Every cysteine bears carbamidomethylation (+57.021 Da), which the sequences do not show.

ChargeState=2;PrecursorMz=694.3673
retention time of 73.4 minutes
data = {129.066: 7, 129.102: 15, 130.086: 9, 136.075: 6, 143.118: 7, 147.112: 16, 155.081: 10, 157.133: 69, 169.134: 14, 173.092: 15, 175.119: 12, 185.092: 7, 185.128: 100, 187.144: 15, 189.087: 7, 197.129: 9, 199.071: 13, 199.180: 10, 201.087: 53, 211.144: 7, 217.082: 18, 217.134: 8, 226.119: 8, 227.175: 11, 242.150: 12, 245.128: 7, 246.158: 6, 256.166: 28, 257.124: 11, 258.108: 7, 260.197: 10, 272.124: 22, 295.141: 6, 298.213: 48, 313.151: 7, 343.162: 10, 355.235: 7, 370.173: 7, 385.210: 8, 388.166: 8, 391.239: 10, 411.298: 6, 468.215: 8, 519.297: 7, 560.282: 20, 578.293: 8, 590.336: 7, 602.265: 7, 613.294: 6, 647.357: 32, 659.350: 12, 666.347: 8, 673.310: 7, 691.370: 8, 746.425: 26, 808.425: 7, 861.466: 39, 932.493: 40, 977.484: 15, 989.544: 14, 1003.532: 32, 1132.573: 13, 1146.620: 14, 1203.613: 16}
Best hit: ALAEAADVGAQMIK (0.99)
Modified residues: none; Precursor error: +1.7 ppm; Cleavages seen: 12 of 13; Species: Homo sapiens; Neutral mass: 1386.720 Da; Order taken from the database: A1-L2
Fragment annotation: {"129.066": "internal GA", "129.102": "y1-18", "130.086": "y1-17", "147.112": "y1", "157.133": "a2", "173.092": "internal AE-28", "185.128": "b2", "201.087": "internal AE", "256.166": "b3", "257.124": "internal GAQ", "258.108": "internal AAD", "260.197": "y2", "272.124": "internal AEA", "343.162": "internal AEAA", "385.210": "b4", "388.166": "internal GAQM", "391.239": "y3", "519.297": "y4", "590.336": "y5", "647.357": "y6", "746.425": "y7", "861.466": "y8", "932.493": "y9", "1003.532": "y10", "1132.573": "y11", "1203.613": "y12"}

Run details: Species of origin: Homo sapiens. The sample: strain: OSU-CLL; material: cells; treatment: alkyne-tagged analog 19; time: 2 h; extract: click-chemistry biotin azide streptavidin pull-down, tryptic digest. For digestion, trypsin was used. Run on Orbitrap Fusion Lumos, fragmented with HCD.